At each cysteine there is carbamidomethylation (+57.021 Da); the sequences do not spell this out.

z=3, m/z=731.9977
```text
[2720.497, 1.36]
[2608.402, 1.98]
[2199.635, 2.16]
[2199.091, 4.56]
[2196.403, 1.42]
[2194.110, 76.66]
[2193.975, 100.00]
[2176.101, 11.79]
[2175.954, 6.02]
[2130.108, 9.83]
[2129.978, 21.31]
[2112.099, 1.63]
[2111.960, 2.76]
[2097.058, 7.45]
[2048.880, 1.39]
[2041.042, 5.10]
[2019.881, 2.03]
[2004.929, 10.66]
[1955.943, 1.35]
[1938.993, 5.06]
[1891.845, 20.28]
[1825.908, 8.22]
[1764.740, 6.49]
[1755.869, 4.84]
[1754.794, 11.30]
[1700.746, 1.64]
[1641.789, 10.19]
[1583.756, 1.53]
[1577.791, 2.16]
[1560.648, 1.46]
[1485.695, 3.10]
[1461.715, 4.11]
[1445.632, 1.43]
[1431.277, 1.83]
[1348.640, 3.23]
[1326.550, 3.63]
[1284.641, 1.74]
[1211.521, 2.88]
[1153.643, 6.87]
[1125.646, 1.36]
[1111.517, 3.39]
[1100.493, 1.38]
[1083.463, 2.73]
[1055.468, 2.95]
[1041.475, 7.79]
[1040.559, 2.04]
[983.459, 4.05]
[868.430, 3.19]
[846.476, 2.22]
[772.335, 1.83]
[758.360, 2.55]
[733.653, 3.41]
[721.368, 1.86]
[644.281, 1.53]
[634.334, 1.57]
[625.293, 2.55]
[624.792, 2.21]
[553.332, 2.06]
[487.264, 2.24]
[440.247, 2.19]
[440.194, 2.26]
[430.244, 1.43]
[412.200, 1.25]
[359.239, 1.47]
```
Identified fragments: 412.200 (a3), 430.244 (y3), 440.194 (b3), 487.264 (y4), 624.792 (y10 2+), 625.293 (y10 2+ M+1), 634.334 (y5), 644.281 (b5), 721.368 (y6), 868.430 (y7), 983.459 (y8), 1055.468 (a9), 1083.463 (b9), 1111.517 (y9), 1211.521 (b10), 1326.550 (b11), 1560.648 (b13), 1700.746 (b15-CH4SO), 1754.794 (y15), 1764.740 (b15), 1891.845 (y16), 2004.929 (y17), 2193.975 (precursor)
Assignment: (+42.01)-M(+15.99)IHGFQSSHQDFSFGPWK, 99%
Theoretical neutral mass: 2192.9738 Da
Protein: TIP41-like protein (Tiprl, Q8BH58)
Protein positions: 2-19
Observed mass: 2192.971 Da
Order not fixed by the main ion series: G4-F5, Q6-S8, P16-K18

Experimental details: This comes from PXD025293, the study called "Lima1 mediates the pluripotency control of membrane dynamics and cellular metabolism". The specimen is from Mus musculus. Experimental condition: treatment: proximity-dependent biotinylation of Lima1 interactors; extract: anti-biotin antibody enrichment of biotinylated peptides. Enzyme: trypsin. Instrument | timsTOF Pro. Note that fragments of known charge are reported as if singly charged.